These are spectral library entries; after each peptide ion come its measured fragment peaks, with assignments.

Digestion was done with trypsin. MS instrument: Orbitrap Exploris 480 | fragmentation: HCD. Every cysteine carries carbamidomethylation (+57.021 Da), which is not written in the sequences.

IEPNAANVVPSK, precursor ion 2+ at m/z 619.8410
101.071   91
102.055   212 immonium E
105.066   169
110.071   164
129.102   381 y1-H2O+
130.087   89 y1-NH3+
136.075   246
147.113   249 y1+
173.092   123
175.118   182
183.076   114
183.112   117
185.165   850
200.139   944
201.087   106
204.134   149
212.102   225
213.159   255
215.139   444 a2+
216.097   279
221.128   118
228.134   468
243.133   353 b2+
283.140   103 int PNA
297.154   93
312.119   168
315.166   104
317.143   110
330.132   114
331.197   703 y3+
398.204   92
416.213   999
430.269   136 y4+
459.154   161
498.776   833 y10++
549.269   150
550.263   117
567.284   150
579.277   136 b6-NH3+
580.271   95
602.295   179
643.381   97 y6+
649.331   104
650.319   388
666.350   220
683.371   465
703.338   239
714.416   130 y7+
715.799   182
763.401   226
770.386   114
785.455   175 y8+
823.348   127
834.464   145
840.397   161
854.436   216
899.495   171 y9+
910.441   145
911.436   168
925.477   194
996.543   490 y10+
1012.505   582
1083.479   164
1198.513   208
Reliability: 99%

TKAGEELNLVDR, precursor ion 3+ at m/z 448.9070
101.071   300
102.055   293 immonium E
104.053   86
110.071   91
120.081   117
129.066   139
129.102   345
130.050   67
136.076   59
147.113   164
155.082   85
157.133   124
158.092   64 y1-NH3+
173.128   71
175.119   723 y1+
185.128   61
185.165   53
187.072   51
187.144   116
197.129   54
199.181   53
200.138   107
215.140   66
223.109   55
228.134   90
230.150   102 b2+
258.662   55
272.135   67 y2-H2O+
273.119   106 y2-NH3+
278.154   49
290.145   529 y2+
316.120   80
380.151   52
386.208   53
387.153   109 int AGEE
389.213   576 y3+
403.229   999
487.253   56 b5+
499.297   47
502.193   373
502.301   319 y4+
516.314   668
587.351   601
588.363   122
598.291   49
599.314   236 y5-NH3+
603.243   57
616.333   426 y5+
627.321   50
631.231   511
644.385   48
645.396   57
648.257   340
668.339   61
698.385   85
712.400   77 y6-NH3+
715.417   50
729.384   108 b7+
759.288   418
785.322   47
802.331   128
813.297   101
830.323   390
843.419   126 b8+
Reliability: 99%